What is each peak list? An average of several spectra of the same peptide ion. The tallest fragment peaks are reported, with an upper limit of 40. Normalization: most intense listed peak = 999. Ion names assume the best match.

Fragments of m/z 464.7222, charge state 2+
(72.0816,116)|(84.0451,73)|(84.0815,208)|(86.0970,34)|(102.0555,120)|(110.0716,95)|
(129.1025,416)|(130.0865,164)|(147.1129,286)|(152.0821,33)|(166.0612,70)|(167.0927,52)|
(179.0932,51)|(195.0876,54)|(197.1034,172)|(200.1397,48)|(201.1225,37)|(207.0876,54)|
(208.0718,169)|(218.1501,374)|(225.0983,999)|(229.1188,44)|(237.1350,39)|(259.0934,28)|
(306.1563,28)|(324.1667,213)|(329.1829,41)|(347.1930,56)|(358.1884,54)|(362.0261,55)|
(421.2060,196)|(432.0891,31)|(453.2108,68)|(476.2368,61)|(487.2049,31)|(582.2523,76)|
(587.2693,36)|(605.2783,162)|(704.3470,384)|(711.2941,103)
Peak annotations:
  147.1129 y1
  218.1501 y2
  347.1930 y3
  476.2368 y4
  605.2783 y5
  704.3470 y6
  421.2060 y7^2
  225.0983 b2
  324.1667 b3
  453.2108 b4
  582.2523 b5
  711.2941 b6
  129.1025 y1-H2O
  130.0865 y1-NH3
  200.1397 y2-H2O
  201.1225 y2-NH3
  329.1829 y3-H2O
  587.2693 y5-H2O
  207.0876 b2-H2O
  306.1563 b3-H2O
  197.1034 a2
  229.1188 internal-VE
  237.1350 internal-HV
  259.0934 internal-EE
  487.2049 internal-VEEE
  72.0816 imm(V)
  84.0451 imm(E-H2O)
  84.0815 imm(K-NH3)
  102.0555 imm(E)
  110.0716 imm(H)
Sequences that fit: {"SHVEEEAK": "near certain"}
Modified residues: none
Elemental formula: C38H61N11O16
Calculated mass: 927.4298 Da
Explained intensity: 89%
Bond coverage: 7 of 7
Species: Escherichia coli

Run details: organism=Escherichia coli. Fragmentation: HCD.